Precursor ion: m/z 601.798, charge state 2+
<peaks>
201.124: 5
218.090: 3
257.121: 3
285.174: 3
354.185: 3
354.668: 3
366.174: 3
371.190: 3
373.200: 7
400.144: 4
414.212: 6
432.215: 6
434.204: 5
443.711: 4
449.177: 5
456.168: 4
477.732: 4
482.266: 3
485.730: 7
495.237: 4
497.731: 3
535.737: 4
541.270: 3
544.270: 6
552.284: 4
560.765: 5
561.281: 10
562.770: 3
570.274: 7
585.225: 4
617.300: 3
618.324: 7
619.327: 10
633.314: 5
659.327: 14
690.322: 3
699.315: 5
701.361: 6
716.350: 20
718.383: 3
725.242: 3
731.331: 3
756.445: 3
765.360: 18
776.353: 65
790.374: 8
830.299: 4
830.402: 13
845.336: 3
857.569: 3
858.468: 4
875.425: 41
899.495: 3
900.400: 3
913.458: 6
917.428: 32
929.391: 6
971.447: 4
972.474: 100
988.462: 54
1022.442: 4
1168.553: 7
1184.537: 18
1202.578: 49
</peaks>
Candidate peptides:
- TLASNGPNLC(+57.02)R | very strong
Modified residues: carbamidomethylation on C10 | Calculated mass: 1201.5874 Da | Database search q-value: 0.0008 | Protein's organism: Mus musculus
Labelled peaks: y9+ = 988.462, y8+ = 917.428, y6+ = 716.350, y5+ = 659.327, y7+ = 830.402, y9-H2O++ = 485.730, b6+ = 544.270, y6-NH3+ = 699.315, y9-NH3+ = 971.447, y8-NH3+ = 900.400

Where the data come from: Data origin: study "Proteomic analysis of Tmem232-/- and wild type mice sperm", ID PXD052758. Sampled organism(s): Mus musculus. Experimental condition: material: sperm from caudal epididymis; time: 8 weeks old; multiplexed genotypes: Tmem232 knockout and wild type. Peptides were generated by digestion with trypsin. The mass spectrometer was timsTOF Pro. These are deconvoluted peaks, so an ion of higher charge, the precursor included, can appear at its 1+ m/z.